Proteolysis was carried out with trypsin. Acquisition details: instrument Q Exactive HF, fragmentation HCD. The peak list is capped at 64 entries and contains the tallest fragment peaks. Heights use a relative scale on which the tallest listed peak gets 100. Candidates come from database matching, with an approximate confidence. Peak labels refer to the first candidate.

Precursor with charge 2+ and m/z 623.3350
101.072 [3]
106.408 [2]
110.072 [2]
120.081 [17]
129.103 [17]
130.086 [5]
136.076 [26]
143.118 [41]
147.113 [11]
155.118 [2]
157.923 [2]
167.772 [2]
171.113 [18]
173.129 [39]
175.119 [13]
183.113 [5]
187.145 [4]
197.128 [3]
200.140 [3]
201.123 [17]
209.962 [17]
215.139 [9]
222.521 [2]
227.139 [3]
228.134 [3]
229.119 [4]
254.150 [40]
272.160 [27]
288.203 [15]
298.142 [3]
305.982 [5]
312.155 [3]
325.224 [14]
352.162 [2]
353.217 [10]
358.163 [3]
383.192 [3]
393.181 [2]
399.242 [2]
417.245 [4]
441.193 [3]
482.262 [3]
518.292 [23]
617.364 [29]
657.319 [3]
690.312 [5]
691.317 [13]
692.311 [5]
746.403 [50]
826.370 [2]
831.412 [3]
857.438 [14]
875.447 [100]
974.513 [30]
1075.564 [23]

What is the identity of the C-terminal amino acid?
Arginine, i.e. R.

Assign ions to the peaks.
175.119 [y1], 288.203 [y2], 417.245 [y3], 518.292 [y4], 617.364 [y5], 746.403 [y6], 875.447 [y7], 974.513 [y8], 1075.564 [y9], 171.113 [b2], 272.160 [b3], 857.438 [y7-18], 254.150 [b3-18], 353.217 [b4-18], 482.262 [b5-18], 143.118 [a2], 173.129 [int(TV-28)], 183.113 [int(TV-18)], 187.145 [int(LT-28)], 197.128 [int(LT-18)], 201.123 [int(TV)], 215.139 [int(LT)], 229.119 [int(VE)], 358.163 [int(VEE)]

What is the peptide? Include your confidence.
GLTVEEVTELR
Confidence in the match: 99%

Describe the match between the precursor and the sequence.
Computed m/z 623.3379, giving -4.6 ppm error.